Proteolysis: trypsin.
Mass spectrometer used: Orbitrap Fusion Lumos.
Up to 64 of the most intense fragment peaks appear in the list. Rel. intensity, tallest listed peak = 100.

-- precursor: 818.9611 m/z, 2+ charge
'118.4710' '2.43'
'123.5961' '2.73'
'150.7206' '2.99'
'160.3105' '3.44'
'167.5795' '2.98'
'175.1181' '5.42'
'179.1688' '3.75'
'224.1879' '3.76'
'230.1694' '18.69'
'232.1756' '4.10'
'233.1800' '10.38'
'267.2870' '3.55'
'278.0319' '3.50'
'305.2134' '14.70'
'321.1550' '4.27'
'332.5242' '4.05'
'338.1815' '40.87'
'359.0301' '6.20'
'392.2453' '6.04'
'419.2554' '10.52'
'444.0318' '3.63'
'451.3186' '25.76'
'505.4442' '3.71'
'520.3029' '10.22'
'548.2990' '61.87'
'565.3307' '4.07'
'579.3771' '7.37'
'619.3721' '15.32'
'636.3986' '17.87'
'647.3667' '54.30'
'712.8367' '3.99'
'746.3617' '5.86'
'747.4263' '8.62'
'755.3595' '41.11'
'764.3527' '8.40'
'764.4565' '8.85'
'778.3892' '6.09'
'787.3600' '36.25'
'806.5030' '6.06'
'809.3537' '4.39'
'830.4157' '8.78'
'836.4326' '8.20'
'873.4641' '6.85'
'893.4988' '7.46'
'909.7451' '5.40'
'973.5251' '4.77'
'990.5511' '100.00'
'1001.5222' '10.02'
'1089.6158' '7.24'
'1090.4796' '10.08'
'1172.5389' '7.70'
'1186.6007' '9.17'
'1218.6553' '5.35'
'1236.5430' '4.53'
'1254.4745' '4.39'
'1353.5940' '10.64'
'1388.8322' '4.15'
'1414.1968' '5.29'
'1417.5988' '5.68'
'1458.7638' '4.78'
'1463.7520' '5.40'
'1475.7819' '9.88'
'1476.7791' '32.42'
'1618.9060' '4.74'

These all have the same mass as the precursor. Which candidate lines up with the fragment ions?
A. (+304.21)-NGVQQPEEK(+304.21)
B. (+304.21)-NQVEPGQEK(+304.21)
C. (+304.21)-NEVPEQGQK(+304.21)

C fits best. The counts of b and y ions that match are 4 for A, 4 for B and 14 for C.

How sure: very high
Ions assigned:
305.21 → intact tag
419.26 → b1
451.32 → y1
520.30 → a2
548.30 → b2
579.38 → y2
619.37 → a3
636.40 → y3
647.37 → b3
747.43 → y4-NH3
764.46 → y4
873.46 → b5
893.50 → y5
973.53 → y6-NH3
990.55 → y6
1001.52 → b6
1089.62 → y7
1186.60 → b8
1218.66 → y8